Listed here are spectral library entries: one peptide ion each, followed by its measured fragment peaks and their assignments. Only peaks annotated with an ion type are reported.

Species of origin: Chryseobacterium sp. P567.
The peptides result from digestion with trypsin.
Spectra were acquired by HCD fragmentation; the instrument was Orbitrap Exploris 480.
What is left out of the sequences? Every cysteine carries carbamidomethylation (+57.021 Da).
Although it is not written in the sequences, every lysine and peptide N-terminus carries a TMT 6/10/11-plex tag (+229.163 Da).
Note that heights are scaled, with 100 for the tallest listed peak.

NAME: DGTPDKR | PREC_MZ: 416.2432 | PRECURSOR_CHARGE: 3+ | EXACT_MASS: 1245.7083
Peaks
[112.087, 1.9] "Imm-R-NH3"
[158.092, 2.3] "y1-NH3"
[175.119, 9.4] "y1"
[230.170, 12.6] "intact tag"
[258.179, 1.9] "y2-NH3^2+"
[266.692, 100.0] "y2^2+"
[345.197, 5.9] "b1"
[364.220, 2.9] "y4-NH3^2+"
[372.732, 1.5] "y4^2+"
[402.218, 4.3] "b2"
[410.241, 1.3] "precursor-H2O^3+"
[451.767, 8.4] "y6^2+"
[475.272, 4.4] "a3"
[485.255, 1.3] "b3-H2O"
[503.267, 11.6] "b3"
[515.350, 1.7] "y2-NH3"
[536.806, 3.1] "b6^2+"
[630.378, 1.4] "y3-NH3"
[715.346, 34.2] "b5"
[727.430, 2.0] "y4-NH3"
END
Assignment confidence: 98%